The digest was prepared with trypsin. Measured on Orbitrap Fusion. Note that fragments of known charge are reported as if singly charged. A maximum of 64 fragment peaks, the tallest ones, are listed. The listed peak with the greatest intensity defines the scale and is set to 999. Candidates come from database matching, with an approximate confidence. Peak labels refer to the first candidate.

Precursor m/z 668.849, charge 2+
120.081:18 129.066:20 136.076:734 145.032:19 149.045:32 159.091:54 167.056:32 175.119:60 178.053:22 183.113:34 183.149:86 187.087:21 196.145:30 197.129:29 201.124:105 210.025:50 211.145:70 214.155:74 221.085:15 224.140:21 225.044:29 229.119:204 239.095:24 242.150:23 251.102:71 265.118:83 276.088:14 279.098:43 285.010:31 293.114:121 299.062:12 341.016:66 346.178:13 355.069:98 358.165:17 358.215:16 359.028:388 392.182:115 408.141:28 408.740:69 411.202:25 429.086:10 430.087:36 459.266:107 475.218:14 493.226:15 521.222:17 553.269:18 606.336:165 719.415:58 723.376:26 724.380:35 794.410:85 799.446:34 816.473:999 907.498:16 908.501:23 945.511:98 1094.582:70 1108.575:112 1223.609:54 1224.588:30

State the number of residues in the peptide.
Its length is 11 residues.

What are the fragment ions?
ion	m/z
y(1) +R	175.12
y(4) +GNL	459.27
y(5) +F	606.34
y(6) +L	719.42
y(7) +P	816.47
y(7)²⁺	408.74
y(8) +E	945.51
y(9) +Y	1108.58
y(10) +D	1223.61
b(2) +ID	229.12
b(3) +Y	392.18
b(4) +E	521.22
y(7)-NH3	799.45
a(2)	201.12
a(4)	493.23
internal PL-CO	183.15
internal PL	211.15
internal DY-CO	251.10
internal YE-CO	265.12
internal DY	279.10
internal YE	293.11
internal PLF	358.22
internal DYE	408.14
immonium F	120.08
immonium Y	136.08

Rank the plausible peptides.
1) IDYEPLFGNLR, firm

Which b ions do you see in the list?
b2, b3 and b4.

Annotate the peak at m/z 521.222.
The peak at m/z 521.222 is assigned to b(4), which represents the first 4 residues (IDYE), charge 1+.